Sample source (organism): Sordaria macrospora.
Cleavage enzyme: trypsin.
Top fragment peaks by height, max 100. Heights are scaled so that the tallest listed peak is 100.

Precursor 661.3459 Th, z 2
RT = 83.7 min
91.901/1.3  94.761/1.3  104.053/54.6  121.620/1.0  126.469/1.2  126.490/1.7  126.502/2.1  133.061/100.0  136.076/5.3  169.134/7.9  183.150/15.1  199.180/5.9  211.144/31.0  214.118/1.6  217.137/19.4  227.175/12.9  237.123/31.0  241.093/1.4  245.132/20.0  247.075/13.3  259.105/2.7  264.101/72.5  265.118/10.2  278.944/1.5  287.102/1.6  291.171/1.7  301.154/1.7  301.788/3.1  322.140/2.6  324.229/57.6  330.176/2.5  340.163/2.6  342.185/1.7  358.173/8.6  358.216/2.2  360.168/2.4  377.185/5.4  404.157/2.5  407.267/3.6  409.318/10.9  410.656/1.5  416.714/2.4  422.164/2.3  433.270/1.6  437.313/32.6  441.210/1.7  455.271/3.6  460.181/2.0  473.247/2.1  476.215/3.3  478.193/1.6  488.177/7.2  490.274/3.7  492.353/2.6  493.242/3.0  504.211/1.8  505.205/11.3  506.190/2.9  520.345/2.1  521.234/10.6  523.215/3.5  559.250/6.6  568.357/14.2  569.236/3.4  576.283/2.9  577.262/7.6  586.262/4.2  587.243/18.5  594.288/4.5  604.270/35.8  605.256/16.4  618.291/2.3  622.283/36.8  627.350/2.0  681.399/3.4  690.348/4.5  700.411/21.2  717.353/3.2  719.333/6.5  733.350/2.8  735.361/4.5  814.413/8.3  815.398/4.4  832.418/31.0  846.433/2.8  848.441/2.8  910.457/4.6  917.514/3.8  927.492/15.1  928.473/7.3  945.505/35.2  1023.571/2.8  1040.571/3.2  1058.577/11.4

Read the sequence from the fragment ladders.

Precursor (2+) at m/z 661.3459: neutral mass 1320.677 Da.

y series, read from the C-terminus, starting from water plus a proton (19.018):
y1 133.061: +114.043 = N
y2 264.101: +131.040 = M
y3 377.185: +113.084 = L/I
y4 490.274: +113.089 = L/I
y6 700.411: +210.137 = a mass that would fit L/I + P
Subtracting the last y ion from MH+: 621.27 = an open gap

b series | from N-terminus | start H+ (1.007):
b2 265.118: +264.111 = a mass that would fit T + Y
b3 322.140: +57.022 = G
b5 523.215: +201.075 = a mass that would fit N + S
b6 622.283: +99.068 = V
b7 719.333: +97.050 = P
b8 832.418: +113.085 = L/I
b9 945.505: +113.087 = L/I
Taking water and the last b ion from MH+ leaves 358.17 = an open gap

Reading, N- to C-terminus: [264.111 Da]G[201.075 Da]VPLLLMN (unresolved stretches are given as masses). Leu and Ile weigh the same, so both are written L.

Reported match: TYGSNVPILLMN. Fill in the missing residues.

264.111 Da is TY, whose residues add up to 264.111.
201.075 Da is SN, whose residues add up to 201.075.
Calculated mass 1320.675 Da; observed 1320.677 Da.

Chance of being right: 0.99
Labelled peaks: imm. M = 104.053, y1 = 133.061, imm. Y = 136.076, int. PI-CO = 183.150, int. IL-CO = 199.180, int. PI = 211.144, int. NV = 214.118, int. LM-CO = 217.137, int. IL = 227.175, a2 = 237.123, int. GSN-H2O = 241.093, int. LM = 245.132, y2-NH3 = 247.075, int. GSN = 259.105, y2 = 264.101, b2 = 265.118, b3 = 322.140, int. PIL = 324.229, int. GSNV = 358.173, int. LLM = 358.216, y3 = 377.185, int. YGSN = 422.164, int. PILL = 437.313, y4-NH3 = 473.247, y4 = 490.274, b5-H2O = 505.205, b5-NH3 = 506.190, b5 = 523.215, int. PILLM = 568.357, a6 = 594.288, b6-H2O = 604.270, b6-NH3 = 605.256, b6 = 622.283, y6 = 700.411, b7 = 719.333, b8-H2O = 814.413, b8-NH3 = 815.398, b8 = 832.418, a9 = 917.514, b9-H2O = 927.492, b9-NH3 = 928.473, b9 = 945.505, b10-H2O = 1040.571